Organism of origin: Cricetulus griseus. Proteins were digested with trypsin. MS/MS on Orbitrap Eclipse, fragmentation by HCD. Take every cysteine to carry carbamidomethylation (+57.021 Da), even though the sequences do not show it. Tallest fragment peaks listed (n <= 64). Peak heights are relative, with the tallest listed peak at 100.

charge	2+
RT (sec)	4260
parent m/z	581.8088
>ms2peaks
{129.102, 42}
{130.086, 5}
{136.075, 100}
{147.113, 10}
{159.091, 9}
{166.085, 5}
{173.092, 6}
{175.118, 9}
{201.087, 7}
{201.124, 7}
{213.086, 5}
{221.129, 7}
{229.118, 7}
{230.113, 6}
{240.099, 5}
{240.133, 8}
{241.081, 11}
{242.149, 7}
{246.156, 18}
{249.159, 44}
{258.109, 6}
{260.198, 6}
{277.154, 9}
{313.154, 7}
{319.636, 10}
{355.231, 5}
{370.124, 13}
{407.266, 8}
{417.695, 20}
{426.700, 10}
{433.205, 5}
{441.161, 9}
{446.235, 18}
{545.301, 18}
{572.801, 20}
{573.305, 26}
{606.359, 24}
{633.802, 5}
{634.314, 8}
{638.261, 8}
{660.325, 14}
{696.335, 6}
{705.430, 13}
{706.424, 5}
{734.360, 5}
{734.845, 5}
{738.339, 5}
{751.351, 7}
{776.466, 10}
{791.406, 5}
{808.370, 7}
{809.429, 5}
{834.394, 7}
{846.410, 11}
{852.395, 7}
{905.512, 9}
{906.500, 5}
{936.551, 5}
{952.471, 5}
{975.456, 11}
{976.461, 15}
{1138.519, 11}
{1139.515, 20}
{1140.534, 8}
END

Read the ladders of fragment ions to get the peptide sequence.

Precursor: m/z 581.8088; charge: 2+; neutral mass: 1161.603 Da.

The y ions, taken from the C-terminus, build up from water plus a proton (19.018):
y1 147.113: +128.095 = K
y2 260.198: +113.085 = L/I
y3 407.266: +147.068 = F
y5 606.359: +199.093 = a gap consistent with A + Q
y6 705.430: +99.071 = V
y7 776.466: +71.036 = A
y8 905.512: +129.046 = E
The whole peptide (MH+) lies 257.10 above the last y ion, matching a gap consistent with A + W, or C(+57.02) + P, or E + Q

These steps get as far as (257.10 Da)EAV(199.093 Da)FLK, leaving the gaps open. I and L are not distinguished.

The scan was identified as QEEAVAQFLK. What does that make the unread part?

257.10: QE, 257.101 by calculation
199.093: AQ, 199.096 by calculation
Calculated mass 1161.603 Da; observed 1161.603 Da.

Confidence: 99%
Peaks accounted for: 147.113 [y1], 260.198 [y2], 407.266 [y3], 606.359 [y5], 705.430 [y6], 776.466 [y7], 905.512 [y8], 258.109 [b2], 129.102 [y1-H2O], 130.086 [y1-NH3], 240.099 [b2-H2O], 241.081 [b2-NH3], 370.124 [b3-NH3], 441.161 [b4-NH3], 738.339 [b7-H2O], 230.113 [a2], 572.801 [prec-H2O++], 242.149 [internal AVA], 573.305 [prec-H2O++ isotope]